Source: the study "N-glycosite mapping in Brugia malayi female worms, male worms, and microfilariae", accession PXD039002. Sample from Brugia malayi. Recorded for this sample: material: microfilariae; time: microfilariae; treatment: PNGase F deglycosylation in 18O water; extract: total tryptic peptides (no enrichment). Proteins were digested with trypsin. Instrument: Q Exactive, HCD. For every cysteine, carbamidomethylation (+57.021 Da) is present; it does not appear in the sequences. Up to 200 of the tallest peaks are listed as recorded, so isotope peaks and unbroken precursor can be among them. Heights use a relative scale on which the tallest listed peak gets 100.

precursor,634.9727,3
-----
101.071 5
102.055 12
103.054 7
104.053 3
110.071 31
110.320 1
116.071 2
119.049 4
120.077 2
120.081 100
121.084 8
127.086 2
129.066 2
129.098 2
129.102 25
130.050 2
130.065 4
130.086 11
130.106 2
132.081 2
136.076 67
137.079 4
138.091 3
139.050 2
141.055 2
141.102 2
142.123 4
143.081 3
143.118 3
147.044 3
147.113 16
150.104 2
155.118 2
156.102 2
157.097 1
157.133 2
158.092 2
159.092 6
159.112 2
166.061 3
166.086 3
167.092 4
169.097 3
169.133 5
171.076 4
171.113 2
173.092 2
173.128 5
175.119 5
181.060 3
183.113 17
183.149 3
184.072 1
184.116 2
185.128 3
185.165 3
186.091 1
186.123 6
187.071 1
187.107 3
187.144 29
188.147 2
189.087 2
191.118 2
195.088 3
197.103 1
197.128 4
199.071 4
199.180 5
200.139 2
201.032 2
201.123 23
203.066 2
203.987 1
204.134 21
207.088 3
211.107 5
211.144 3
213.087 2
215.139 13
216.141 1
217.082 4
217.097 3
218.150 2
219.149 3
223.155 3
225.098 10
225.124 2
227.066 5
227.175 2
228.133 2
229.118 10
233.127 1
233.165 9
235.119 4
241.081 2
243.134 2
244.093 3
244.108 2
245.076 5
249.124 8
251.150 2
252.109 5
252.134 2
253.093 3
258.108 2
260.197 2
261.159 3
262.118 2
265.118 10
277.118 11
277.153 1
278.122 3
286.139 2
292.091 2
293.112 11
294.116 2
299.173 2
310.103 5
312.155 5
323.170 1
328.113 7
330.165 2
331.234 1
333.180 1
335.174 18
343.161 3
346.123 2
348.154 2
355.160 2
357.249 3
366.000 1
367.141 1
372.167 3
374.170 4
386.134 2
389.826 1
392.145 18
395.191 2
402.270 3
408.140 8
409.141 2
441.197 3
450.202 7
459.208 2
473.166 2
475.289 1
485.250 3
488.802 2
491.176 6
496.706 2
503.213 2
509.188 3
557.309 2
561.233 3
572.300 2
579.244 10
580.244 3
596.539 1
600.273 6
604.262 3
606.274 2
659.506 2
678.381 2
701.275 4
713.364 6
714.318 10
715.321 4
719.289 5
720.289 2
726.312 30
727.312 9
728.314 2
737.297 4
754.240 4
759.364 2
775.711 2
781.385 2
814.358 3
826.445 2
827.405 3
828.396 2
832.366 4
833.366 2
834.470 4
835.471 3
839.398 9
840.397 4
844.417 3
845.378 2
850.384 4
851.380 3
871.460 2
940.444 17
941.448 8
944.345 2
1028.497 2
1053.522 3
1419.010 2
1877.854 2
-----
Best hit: EVYEDTLITLFEDMGK
Reliability: 0.99
Elemental formula: C85H131N17O30S
Explained intensity: 62%
Cleavages seen: 11 of 15
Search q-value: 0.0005
Protein match: BMA-HRP-2, isoform a (Bma-hrp-2, A0A0I9NB42)
Measured neutral mass: 1901.896 Da
Stretches of unproven order: E1-V2, Y3-T6
Fragment assignments: 120.08 immonium F, 136.08 immonium Y, 726.31 y6, 187.14 internal-TL-CO, 129.10 y1-H2O, 201.12 a2, 204.13 y2, 392.15 internal-FED, 335.17 y3, 940.44 y8, 147.11 y1, 215.14 internal-TL, 102.06 a1, 293.11 internal-YE, 130.09 y1-NH3, 277.12 internal-FE, 265.12 internal-YE-CO, 229.12 b2, 579.24 y5, 727.31 y6 isotope, 839.40 y7, 233.17 internal-LF-CO, 121.08 immonium F isotope, 408.14 internal-YED, 941.45 y8 isotope, 249.12 internal-FE-CO, 328.11 internal-EDT-H2O, 450.20 y4, 186.12 y2-H2O, 227.07 internal-ED-H2O, 245.08 internal-ED, 312.16 internal-DTL-H2O, 199.18 internal-LI-CO, 211.11 b2-H2O, 719.29 b6-H2O, 197.13 internal-TL-H2O, 199.07 internal-DT-H2O, 217.08 internal-DT, 832.37 b7-H2O, 737.30 b6, 850.38 b7, 840.40 y7 isotope, 374.17 b3-H2O, 137.08 immonium Y isotope, 1053.52 y9, 561.23 y5-H2O, 851.38 b7 isotope, 187.11 y2-NH3, 261.16 internal-LF, 104.05 immonium M, 580.24 y5 isotope, 278.12 internal-FE isotope, 509.19 internal-YEDT, 728.31 y6 2nd isotope, 346.12 internal-EDT, 833.37 b7-H2O isotope, 459.21 internal-EDTL, 720.29 b6-H2O isotope, 503.21 b4-H2O, 330.17 internal-DTL, 188.15 internal-TL-CO isotope, 409.14 internal-YED isotope, 227.18 internal-LI, 294.12 internal-YE isotope, 189.09 internal-DT-CO, 216.14 internal-TL isotope, 475.29 internal-ITLF